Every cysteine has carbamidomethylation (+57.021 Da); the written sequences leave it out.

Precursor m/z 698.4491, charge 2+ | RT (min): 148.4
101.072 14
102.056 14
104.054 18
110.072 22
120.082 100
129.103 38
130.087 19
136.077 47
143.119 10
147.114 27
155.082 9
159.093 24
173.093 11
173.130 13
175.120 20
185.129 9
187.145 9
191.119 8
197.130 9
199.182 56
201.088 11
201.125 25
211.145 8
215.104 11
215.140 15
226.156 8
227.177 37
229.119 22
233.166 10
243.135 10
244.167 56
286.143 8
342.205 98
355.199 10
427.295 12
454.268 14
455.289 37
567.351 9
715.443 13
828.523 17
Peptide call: LLDLILVSATIPK - almost certain, 99%
PTMs: none; Formula: C66H118N14O18; Calculated monoisotopic mass: 1394.8749 Da; Mass error: +6.3 ppm; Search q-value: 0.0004; Taxon: Candida albicans; Precursor neutral mass: 1394.884 Da
Fragment annotation: y1 at 147.114, y2 at 244.167, y7 at 715.443, y8 at 828.523, b2 at 227.177, b3 at 342.205, b4 at 455.289, y1-H2O at 129.103, y1-NH3 at 130.087, y2-H2O at 226.156, a2 at 199.182, a4 at 427.295

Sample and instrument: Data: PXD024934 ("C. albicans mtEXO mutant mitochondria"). Taxon: Candida albicans. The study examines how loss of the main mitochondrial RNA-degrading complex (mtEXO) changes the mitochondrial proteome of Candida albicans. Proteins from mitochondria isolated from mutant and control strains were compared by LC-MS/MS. Conditions of this sample: material: isolated mitochondria; extract: FASP trypsin digest. Cleavage enzyme: trypsin. MS instrument: LTQ Orbitrap Elite | fragmentation: HCD.